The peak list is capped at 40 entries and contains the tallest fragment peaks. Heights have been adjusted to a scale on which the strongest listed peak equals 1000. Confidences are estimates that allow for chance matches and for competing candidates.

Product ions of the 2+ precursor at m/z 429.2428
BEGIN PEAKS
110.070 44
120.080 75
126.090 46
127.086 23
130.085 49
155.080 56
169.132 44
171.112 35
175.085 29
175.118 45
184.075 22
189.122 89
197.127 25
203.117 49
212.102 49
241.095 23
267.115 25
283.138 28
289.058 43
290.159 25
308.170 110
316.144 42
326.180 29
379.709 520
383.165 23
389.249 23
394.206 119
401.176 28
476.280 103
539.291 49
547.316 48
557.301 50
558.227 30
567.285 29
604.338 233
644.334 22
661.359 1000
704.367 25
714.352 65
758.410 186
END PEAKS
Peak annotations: y7 (661.359), y8 2+ (379.709), y6 (604.338), y8 (758.410), y4 (476.280), internal PG (155.080), internal PGG (212.102), y5 (547.316), y1 (175.118), a2 (169.132), internal PGGA (283.138), b2 (197.127), internal PG-CO (127.086), y3 (389.249), y7-NH3 (644.334)
Possible identities:
1. VPGGASLTR (confidence 99%)
Modifications: none
Chemical formula: C36H64N12O12
Share of listed intensity explained: 68%
Neutral mass: 856.471 Da
Stretches of unproven order: L7-T8

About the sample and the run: The peptides result from digestion with trypsin. The instrument in this experiment was Orbitrap Fusion Lumos; ions were fragmented by HCD.